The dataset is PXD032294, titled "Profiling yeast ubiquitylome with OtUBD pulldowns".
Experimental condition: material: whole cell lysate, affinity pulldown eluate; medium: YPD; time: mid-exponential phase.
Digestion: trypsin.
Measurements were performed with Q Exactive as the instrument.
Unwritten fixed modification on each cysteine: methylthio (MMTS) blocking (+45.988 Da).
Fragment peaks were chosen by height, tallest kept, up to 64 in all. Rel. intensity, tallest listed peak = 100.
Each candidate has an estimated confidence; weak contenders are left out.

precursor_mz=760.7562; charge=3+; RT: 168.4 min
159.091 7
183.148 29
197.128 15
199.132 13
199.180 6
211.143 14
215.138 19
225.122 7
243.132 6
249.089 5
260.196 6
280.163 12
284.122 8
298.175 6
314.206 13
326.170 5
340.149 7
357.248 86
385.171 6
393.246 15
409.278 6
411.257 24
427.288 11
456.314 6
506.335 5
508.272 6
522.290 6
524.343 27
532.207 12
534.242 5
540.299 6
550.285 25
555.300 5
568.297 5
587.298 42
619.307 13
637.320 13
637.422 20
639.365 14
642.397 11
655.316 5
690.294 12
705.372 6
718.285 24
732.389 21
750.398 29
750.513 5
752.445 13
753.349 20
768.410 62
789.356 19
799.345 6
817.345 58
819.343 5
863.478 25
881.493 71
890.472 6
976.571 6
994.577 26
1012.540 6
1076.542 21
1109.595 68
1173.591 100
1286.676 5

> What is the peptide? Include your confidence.
ELDPISLILIPGETM(+15.99)WVPIK
P(correct): 0.99

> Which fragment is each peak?
immonium W at 159.091 | internal PI-CO at 183.148 | internal VP at 197.128 | internal PI at 211.143 | a2+ at 215.138 | b2-H2O+ at 225.122 | b2+ at 243.132 | internal TM(+15.99) at 249.089 | y2+ at 260.196 | internal PIS-H2O at 280.163 | internal PGE at 284.122 | internal PIS at 298.175 | internal ISL at 314.206 | internal LDP at 326.170 | b3-H2O+ at 340.149 | y3+ at 357.248 | internal PGET at 385.171 | internal PISL at 411.257 | internal ISLI at 427.288 | y4+ at 456.314 | internal PISLI at 524.343 | internal PGETM(+15.99) at 532.207 | a5+ at 540.299 | b5-H2O+ at 550.285 | y10-CH4SO++ at 555.300 | b5+ at 568.297 | y10++ at 587.298 | b6-H2O+ at 637.320 | internal PISLIL at 637.422 | y5+ at 642.397 | internal PGETM(+15.99)W at 718.285 | b7-H2O+ at 750.398 | b7+ at 768.410 | b8-H2O+ at 863.478 | b8+ at 881.493 | y7+ at 890.472 | b9-H2O+ at 976.571 | b9+ at 994.577 | y9-CH4SO+ at 1012.540 | y9+ at 1076.542 | y10-CH4SO+ at 1109.595 | y10+ at 1173.591 | y11+ at 1286.676

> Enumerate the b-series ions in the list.
b2, b5, b7, b8 and b9.